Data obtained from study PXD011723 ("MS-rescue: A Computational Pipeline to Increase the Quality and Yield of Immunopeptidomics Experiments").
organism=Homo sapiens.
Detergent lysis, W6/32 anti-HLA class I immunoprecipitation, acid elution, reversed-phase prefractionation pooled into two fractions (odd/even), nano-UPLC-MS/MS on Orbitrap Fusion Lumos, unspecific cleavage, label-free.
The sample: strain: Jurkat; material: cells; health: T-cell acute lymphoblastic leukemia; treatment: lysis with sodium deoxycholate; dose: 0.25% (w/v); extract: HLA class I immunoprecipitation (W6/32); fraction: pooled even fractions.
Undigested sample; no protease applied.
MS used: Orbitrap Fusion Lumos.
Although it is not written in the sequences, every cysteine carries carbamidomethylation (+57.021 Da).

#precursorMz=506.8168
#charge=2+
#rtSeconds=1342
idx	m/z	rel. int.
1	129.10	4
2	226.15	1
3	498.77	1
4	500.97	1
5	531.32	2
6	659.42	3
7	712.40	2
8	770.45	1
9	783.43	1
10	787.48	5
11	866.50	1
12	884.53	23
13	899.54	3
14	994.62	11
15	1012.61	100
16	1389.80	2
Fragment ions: 226.15 b(2), 531.32 y(4), 659.42 y(5), 770.45 y(6)-NH3, 787.48 y(6), 884.53 y(7)
Peptide candidates:
1) KPQKERKV [medium]
2) KPQKSGRVL [very low]